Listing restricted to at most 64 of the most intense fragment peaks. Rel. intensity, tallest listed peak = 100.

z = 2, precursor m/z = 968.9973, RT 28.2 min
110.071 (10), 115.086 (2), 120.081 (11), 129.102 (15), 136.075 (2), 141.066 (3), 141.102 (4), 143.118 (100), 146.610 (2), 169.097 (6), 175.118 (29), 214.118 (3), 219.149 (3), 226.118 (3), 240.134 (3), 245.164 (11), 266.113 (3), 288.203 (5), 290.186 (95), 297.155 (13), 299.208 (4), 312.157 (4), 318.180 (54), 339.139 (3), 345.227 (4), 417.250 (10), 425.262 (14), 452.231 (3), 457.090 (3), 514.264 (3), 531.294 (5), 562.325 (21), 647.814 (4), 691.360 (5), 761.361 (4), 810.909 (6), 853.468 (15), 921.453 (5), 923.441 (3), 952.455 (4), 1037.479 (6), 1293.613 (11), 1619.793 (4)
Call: (cam)-IFVGGIKEDTEEHHLR
Confidence in the match: 0.35
Close rivals: (cam)-LFVGGIKEDTEEHHLR (0.35)
Observed mass: 1935.980 Da
Assignments for the leading candidate:
a1: 143.118
a2: 290.186
b2: 318.180
y1: 175.118
y4: 562.325
y3: 425.262
y10: 1293.613
immonium F: 120.081
b3: 417.250
immonium H: 110.071
y5: 691.360
y7: 921.453
b5: 531.294
y2: 288.203
y14: 1619.793
int. GIK: 299.208
int. VGG: 214.118

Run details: The biological source of the sample is Homo sapiens. Enzyme: trypsin. Instrument: Q Exactive, HCD.